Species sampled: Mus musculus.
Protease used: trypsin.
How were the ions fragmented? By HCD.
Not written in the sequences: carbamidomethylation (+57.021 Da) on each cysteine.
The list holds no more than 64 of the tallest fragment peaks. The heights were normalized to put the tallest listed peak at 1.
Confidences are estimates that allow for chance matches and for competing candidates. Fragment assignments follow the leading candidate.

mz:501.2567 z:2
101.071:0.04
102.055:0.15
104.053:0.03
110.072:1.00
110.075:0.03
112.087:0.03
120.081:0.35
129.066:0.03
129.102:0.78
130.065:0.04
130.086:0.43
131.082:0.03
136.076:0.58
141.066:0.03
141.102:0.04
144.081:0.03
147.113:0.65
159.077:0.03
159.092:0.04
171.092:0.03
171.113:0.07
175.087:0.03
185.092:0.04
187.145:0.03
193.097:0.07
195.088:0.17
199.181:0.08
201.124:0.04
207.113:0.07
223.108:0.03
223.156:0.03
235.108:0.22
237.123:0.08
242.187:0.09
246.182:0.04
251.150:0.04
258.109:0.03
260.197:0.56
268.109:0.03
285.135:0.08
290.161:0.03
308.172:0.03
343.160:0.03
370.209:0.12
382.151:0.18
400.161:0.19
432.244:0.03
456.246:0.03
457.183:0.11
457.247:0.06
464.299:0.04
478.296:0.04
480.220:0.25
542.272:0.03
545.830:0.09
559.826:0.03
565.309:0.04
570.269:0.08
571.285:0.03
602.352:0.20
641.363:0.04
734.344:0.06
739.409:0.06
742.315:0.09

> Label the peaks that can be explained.
Imm-H (110.072), Imm-F (120.081), y1-H2O (129.102), y1-NH3 (130.086), y1 (147.113), internal GL (171.113), internal HG (195.088), a2 (235.108), y2-H2O (242.187), y2 (260.197), internal FH (285.135), internal HGL (308.172), internal GLGD (343.160), y7^2 (370.209), b3-H2O (382.151), b3 (400.161), y4 (432.244), b4 (457.183), a5 (542.272), b5 (570.269), y6 (602.352), y7 (739.409), b7 (742.315)

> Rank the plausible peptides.
DFHGLGDLK [very high]

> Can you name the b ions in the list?
b3, b4, b5 and b7.

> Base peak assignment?
The peak at m/z 110.072 is the ion Imm-H, which here means the immonium ion of histidine.

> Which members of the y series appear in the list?
y1, y2, y4, y6 and y7.

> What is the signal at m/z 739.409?
The identity of the m/z 739.409 peak is y7: the last 7 residues (HGLGDLK), charge 1+.